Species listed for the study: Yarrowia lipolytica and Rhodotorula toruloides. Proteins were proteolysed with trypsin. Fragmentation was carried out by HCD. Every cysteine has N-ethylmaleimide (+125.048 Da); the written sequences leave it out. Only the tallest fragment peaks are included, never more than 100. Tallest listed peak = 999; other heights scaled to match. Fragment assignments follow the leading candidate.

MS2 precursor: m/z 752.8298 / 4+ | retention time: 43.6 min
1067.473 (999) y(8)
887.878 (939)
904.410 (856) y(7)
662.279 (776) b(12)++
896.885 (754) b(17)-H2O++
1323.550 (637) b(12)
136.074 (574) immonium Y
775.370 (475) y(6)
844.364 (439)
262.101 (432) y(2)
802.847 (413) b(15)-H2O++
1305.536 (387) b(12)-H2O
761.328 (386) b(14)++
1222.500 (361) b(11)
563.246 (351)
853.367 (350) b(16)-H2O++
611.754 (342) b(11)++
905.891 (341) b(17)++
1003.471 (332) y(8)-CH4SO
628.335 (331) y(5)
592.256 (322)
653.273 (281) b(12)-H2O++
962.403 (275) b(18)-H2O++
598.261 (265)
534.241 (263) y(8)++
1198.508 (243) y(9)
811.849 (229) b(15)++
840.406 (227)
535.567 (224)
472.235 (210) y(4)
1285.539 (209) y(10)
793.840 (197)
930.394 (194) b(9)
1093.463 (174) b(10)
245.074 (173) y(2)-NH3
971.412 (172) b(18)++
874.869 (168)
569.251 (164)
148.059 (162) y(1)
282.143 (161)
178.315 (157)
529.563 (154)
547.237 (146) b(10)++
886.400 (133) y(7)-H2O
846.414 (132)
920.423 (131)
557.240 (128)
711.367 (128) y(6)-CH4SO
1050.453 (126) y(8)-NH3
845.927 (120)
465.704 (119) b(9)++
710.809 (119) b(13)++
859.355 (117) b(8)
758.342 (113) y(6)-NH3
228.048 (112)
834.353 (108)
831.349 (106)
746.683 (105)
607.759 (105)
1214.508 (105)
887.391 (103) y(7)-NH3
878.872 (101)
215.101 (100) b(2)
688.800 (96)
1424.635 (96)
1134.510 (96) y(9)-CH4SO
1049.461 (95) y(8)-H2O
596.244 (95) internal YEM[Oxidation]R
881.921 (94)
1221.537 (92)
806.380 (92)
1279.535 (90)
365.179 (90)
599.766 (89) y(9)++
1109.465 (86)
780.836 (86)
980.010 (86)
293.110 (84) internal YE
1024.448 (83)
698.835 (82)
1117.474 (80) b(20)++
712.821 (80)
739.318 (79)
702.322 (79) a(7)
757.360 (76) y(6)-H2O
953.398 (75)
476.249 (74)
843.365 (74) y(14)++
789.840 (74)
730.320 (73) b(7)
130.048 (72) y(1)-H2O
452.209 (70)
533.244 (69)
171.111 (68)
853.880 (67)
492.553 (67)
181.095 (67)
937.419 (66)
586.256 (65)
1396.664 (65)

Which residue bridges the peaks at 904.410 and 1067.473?
Observed difference: 163.063. Matching residue: tyrosine (Y). Residue mass: 163.063.

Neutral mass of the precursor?
It is 3007.290 Da, since (m/z − 1.00728) × 4 gives that value.

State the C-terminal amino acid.
Glutamate [E].

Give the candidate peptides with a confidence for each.
VDSPHGHEAYETPTTTSMYEM[Oxidation]RPINE
Reliability: 0.99

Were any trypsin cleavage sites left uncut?
Missed sites: 0.